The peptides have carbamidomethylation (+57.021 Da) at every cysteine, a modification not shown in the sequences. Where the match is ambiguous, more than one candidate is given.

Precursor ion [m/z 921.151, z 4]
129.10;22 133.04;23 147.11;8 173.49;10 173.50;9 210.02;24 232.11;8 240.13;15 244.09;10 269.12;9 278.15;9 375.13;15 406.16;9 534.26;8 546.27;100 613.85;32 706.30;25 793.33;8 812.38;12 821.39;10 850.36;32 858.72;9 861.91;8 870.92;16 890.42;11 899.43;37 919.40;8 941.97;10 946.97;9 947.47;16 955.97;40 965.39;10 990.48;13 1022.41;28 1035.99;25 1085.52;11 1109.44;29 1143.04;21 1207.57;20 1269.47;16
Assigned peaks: 129.10: y1-18; 133.04: Imm-C(cam); 147.11: y1; 244.09: internal DQ; 269.12: internal PGN; 278.15: y2; 375.13: internal CVD; 406.16: b3; 534.26: b4; 546.27: y5; 706.30: y6; 793.33: y7; 812.38: b15-18^2; 821.39: b15^2; 850.36: y8; 861.91: b16-18^2; 870.92: b16^2; 890.42: b17-18^2; 899.43: b17^2; 919.40: b8; 946.97: b18-18^2; 947.47: b18-17^2; 955.97: b18^2; 965.39: y9; 1022.41: y10; 1035.99: b19^2; 1085.52: b20^2; 1109.44: y11; 1143.04: b21^2; 1269.47: y12
Top hit: EFEKPGACPKPSPESVGICVDQCSGDGSCPGNMK
Probability: 99%
Modified residues: only the fixed ones | Chemical formula: C150H237N43O55S5 | Explained intensity: 80% | Backbone bonds with an ion: 20 of 33 | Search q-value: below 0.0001 | From protein: Activated macrophage/microglia WAP domain protein (Wfdc17, Q5SSJ1) | Protein's organism: Mus musculus | Residues the ladder does not order: E1-E3, P5-C8, P9-S15, P30-N32

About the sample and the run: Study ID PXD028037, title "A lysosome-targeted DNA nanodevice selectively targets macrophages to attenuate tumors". Source organism: Mus musculus. Digest: trypsin. The instrument was Orbitrap Fusion Lumos, and the fragmentation method was HCD.